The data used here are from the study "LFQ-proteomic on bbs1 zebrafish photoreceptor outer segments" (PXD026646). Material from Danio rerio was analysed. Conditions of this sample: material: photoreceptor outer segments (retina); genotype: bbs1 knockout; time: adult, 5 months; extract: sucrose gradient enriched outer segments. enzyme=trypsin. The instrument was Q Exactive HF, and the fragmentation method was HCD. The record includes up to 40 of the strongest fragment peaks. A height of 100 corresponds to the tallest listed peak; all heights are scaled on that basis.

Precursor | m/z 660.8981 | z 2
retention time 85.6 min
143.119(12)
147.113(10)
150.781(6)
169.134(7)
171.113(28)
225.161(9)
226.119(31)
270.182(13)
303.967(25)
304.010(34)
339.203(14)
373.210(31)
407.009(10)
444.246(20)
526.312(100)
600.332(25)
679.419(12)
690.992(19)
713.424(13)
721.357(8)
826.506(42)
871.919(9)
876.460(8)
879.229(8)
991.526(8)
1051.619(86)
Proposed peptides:
* GLVPQLLGVAPEK	99%
Mods: none
Formula: C61H105N15O17
Calculated mass: 1319.7813 Da
Backbone bonds with an ion: 8 of 12
From protein: Electrogenic aspartate/glutamate antiporter SLC25A13, mitochondrial isoform X1 (slc25a13, A0AC58I1A9)
Location: 391-403
Taxon: Danio rerio
Stretches of unproven order: G1-L2, P4-Q5, G8-V9, P11-E12
Identified fragments: 143.119 = a2; 147.113 = y1; 171.113 = b2; 226.119 = internal-PQ; 270.182 = b3; 339.203 = internal-PQL; 373.210 = y3; 444.246 = y4; 526.312 = y10²⁺; 600.332 = y6; 713.424 = y7; 826.506 = y8; 1051.619 = y10